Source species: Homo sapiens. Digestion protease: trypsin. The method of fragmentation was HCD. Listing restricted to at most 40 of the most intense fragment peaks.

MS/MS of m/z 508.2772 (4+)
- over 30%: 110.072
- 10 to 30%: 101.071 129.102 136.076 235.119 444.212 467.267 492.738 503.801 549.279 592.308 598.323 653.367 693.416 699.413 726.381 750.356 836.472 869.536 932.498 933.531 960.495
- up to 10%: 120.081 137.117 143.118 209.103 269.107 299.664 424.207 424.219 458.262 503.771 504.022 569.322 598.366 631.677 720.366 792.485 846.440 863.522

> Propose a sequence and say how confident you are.
#1 HPDRFAYPIPHTTRPPK (0.99)

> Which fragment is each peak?
598.366 (y5) | 699.413 (y6) | 836.472 (y7) | 933.531 (y8) | 467.267 (y8^2) | 631.677 (y16^3) | 235.119 (b2) | 444.212 (b7^2) | 492.738 (b8^2) | 549.279 (b9^2) | 129.102 (y1-H2O) | 458.262 (y8-H2O^2) | 503.771 (precursor-H2O^4) | 504.022 (precursor-NH3^4) | 750.356 (internal PDRFAY) | 110.072 (immonium H) | 120.081 (immonium F) | 136.076 (immonium Y)

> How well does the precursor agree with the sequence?
Calc. m/z 508.2734, error +7.4 ppm.

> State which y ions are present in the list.
y5, y6, y7, y8 and y16.

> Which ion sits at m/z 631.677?
m/z: 631.677 | Ion: y16^3 | Description: the last 16 residues (PDRFAYPIPHTTRPPK), charge 3+

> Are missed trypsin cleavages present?
1, after R4.